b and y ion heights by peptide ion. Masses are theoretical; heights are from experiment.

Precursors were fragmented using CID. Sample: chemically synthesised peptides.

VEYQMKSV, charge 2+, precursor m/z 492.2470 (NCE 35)
(205.118, 19) [y2]
(229.118, 46) [b2]
(296.660, 1) [y5++]
(333.213, 10) [y3]
(378.191, 16) [y6++]
(390.191, 5) [b6++]
(392.182, 7) [b3]
(433.707, 20) [b7++]
(442.713, 7) [y7++]
(464.254, 17) [y4]
(520.240, 6) [b4]
(592.312, 14) [y5]
(651.281, 19) [b5]
(755.376, 100) [y6]
(779.376, 26) [b6]
(866.408, 17) [b7]
(884.418, 8) [y7]

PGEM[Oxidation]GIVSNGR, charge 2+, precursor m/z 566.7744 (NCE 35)
(175.119, 4) [y1]
(232.140, 5) [y2]
(284.124, 22) [b3]
(323.188, 5) [y6++]
(346.183, 12) [y3]
(351.698, 1) [y7++]
(425.216, 5) [y8++]
(431.159, 28) [b4]
(433.215, 73) [y4]
(488.181, 8) [b5]
(518.248, 5) [y10++]
(532.284, 100) [y5]
(601.265, 29) [b6]
(645.368, 17) [y6]
(700.333, 30) [b7]
(702.389, 65) [y7]
(787.365, 3) [b8]
(849.425, 27) [y8]
(901.408, 4) [b9]
(958.430, 2) [b10]
(978.467, 10) [y9]
(1035.489, 18) [y10]

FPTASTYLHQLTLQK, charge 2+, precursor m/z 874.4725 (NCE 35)
(275.171, 6) [y2]
(346.176, 5) [b3]
(388.255, 15) [y3]
(417.213, 8) [b4]
(434.256, 2) [y7++]
(489.303, 33) [y4]
(504.245, 5) [b5]
(572.330, 2) [y9++]
(573.783, 5) [b10++]
(602.387, 23) [y5]
(605.293, 5) [b6]
(630.325, 6) [b11++]
(666.370, 9) [y11++]
(680.848, 9) [b12++]
(701.888, 29) [y12++]
(730.446, 39) [y6]
(737.390, 9) [b13++]
(752.412, 36) [y13++]
(768.356, 12) [b7]
(800.938, 100) [y14++]
(801.420, 100) [b14++]
(867.505, 53) [y7]
(881.440, 4) [b8]
(980.589, 57) [y8]
(1018.499, 35) [b9]
(1143.652, 49) [y9]
(1146.558, 31) [b10]
(1244.700, 37) [y10]
(1259.642, 49) [b11]
(1331.732, 49) [y11]
(1360.690, 24) [b12]
(1402.769, 16) [y12]
(1473.774, 35) [b13]
(1503.817, 27) [y13]
(1600.869, 3) [y14]
(1601.832, 10) [b14]

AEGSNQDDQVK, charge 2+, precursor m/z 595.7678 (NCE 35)
(201.087, 3) [b2]
(246.181, 1) [y2]
(258.108, 4) [b3]
(366.680, 4) [y6++]
(374.240, 6) [y3]
(467.217, 1) [y8++]
(489.267, 11) [y4]
(495.728, 36) [y9++]
(560.249, 11) [y10++]
(587.242, 100) [b6]
(604.294, 13) [y5]
(702.269, 9) [b7]
(732.352, 8) [y6]
(817.296, 2) [b8]
(846.395, 16) [y7]
(933.427, 8) [y8]
(945.354, 2) [b9]
(990.449, 23) [y9]
(1044.423, 5) [b10]

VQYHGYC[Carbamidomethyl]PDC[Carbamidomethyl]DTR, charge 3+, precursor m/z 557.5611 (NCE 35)
(175.119, 1) [y1]
(196.100, 1) [y3++]
(228.134, 7) [b2]
(264.632, 1) [b4++]
(276.116, 41) [y4++]
(276.167, 41) [y2]
(293.143, 1) [b5++]
(333.629, 1) [y5++]
(374.674, 3) [b6++]
(382.156, 65) [y6++]
(391.194, 8) [y3]
(391.198, 8) [b3]
(454.690, 42) [b7++]
(462.171, 17) [y7++]
(503.216, 3) [b8++]
(528.257, 4) [b4]
(551.224, 19) [y4]
(572.213, 1) [y9++]
(585.278, 1) [b5]
(640.743, 5) [y10++]
(640.745, 5) [b10++]
(666.251, 10) [y5]
(698.258, 35) [b11++]
(722.274, 74) [y11++]
(748.341, 17) [b6]
(763.304, 100) [y6]
(786.304, 12) [y12++]
(908.372, 42) [b7]
(923.335, 2) [y7]
(1005.425, 1) [b8]
(1086.398, 1) [y8]
(1120.452, 1) [b9]
(1143.419, 2) [y9]
(1280.478, 1) [y10]
(1280.482, 1) [b10]

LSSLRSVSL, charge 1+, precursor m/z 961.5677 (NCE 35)
(288.155, 1) [b3]
(318.202, 1) [y3]
(401.239, 1) [b4]
(405.234, 1) [y4]
(557.341, 22) [b5]
(561.336, 3) [y5]
(644.373, 8) [b6]
(674.420, 4) [y6]
(743.441, 10) [b7]
(761.452, 8) [y7]
(830.473, 20) [b8]
(848.484, 100) [y8]

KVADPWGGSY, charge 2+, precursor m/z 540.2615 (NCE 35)
(182.081, 100) [y1]
(228.171, 3) [b2]
(256.147, 1) [b5++]
(269.113, 18) [y2]
(299.208, 16) [b3]
(326.135, 5) [y3]
(383.156, 11) [y4]
(406.208, 1) [b8++]
(414.235, 83) [b4]
(449.725, 47) [b9++]
(511.287, 4) [b5]
(569.235, 5) [y5]
(666.288, 83) [y6]
(697.367, 35) [b6]
(754.388, 16) [b7]
(781.315, 27) [y7]
(811.410, 20) [b8]
(852.352, 8) [y8]
(898.442, 43) [b9]
(951.421, 1) [y9]

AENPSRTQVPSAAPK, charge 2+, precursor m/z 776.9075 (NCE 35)
(244.166, 20) [y2]
(315.130, 6) [b3]
(315.203, 6) [y3]
(335.200, 1) [y7++]
(386.240, 2) [y4]
(399.229, 1) [y8++]
(412.183, 1) [b4]
(473.272, 1) [y5]
(492.249, 1) [b9++]
(499.215, 1) [b5]
(540.775, 1) [b10++]
(570.325, 51) [y6]
(571.320, 6) [y11++]
(584.291, 1) [b11++]
(619.810, 22) [b12++]
(619.846, 22) [y12++]
(655.316, 11) [b6]
(655.328, 11) [b13++]
(669.393, 9) [y7]
(676.868, 81) [y13++]
(703.855, 3) [b14++]
(741.389, 4) [y14++]
(756.363, 3) [b7]
(797.452, 3) [y8]
(884.422, 8) [b8]
(898.499, 5) [y9]
(983.490, 67) [b9]
(1054.600, 2) [y10]
(1080.543, 2) [b10]
(1141.632, 2) [y11]
(1167.575, 3) [b11]
(1238.612, 24) [b12]
(1238.685, 24) [y12]
(1309.650, 100) [b13]
(1352.728, 1) [y13]
(1406.702, 1) [b14]